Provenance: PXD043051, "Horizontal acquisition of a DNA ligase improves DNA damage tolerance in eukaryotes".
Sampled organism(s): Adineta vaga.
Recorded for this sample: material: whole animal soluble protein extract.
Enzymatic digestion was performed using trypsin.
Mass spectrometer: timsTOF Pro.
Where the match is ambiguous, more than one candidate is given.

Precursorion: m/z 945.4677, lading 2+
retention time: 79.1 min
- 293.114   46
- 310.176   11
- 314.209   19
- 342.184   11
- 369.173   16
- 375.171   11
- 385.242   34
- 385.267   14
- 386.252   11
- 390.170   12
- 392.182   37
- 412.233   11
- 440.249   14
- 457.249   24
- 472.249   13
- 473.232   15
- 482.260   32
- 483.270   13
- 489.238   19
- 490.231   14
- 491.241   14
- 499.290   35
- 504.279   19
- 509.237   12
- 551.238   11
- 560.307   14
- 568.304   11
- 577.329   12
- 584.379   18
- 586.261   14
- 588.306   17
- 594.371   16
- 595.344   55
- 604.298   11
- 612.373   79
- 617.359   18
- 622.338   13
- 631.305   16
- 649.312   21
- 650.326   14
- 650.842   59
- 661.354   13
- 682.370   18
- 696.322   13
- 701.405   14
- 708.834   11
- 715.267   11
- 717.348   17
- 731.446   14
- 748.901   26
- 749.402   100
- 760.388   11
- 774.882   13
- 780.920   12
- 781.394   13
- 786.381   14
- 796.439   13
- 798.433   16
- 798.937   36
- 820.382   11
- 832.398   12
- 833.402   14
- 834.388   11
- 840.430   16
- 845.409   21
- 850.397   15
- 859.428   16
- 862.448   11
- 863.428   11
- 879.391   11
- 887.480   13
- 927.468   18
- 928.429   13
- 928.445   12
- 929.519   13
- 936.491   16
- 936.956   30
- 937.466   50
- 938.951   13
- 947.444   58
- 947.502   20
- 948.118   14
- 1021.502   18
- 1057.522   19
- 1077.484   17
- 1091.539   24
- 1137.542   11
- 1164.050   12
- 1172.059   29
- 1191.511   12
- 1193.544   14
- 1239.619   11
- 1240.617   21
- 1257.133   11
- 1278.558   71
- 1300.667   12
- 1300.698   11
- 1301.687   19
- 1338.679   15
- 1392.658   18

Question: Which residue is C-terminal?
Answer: Lysine, K.

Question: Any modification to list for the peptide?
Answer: No modifications to list.

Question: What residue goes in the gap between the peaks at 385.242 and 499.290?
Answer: The match is asparagine (N): gap 114.048, residue mass 114.043.

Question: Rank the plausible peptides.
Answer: SLLANISNMNNNFFYK
Certainty: 99%

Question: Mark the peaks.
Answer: 612.373 [b6], 1278.558 [y10], 595.344 [b6-NH3], 937.466 [parent-NH3++ isotope], 499.290 [b5], 385.242 [b4], 482.260 [b5-NH3], 936.956 [parent-NH3++], 457.249 [y3], 845.409 [y14++], 314.209 [b3], 927.468 [b9-NH3], 682.370 [b7-NH3], 584.379 [a6], 1077.484 [y8], 696.322 [y11++], 832.398 [y6], 1191.511 [y9], 310.176 [y2]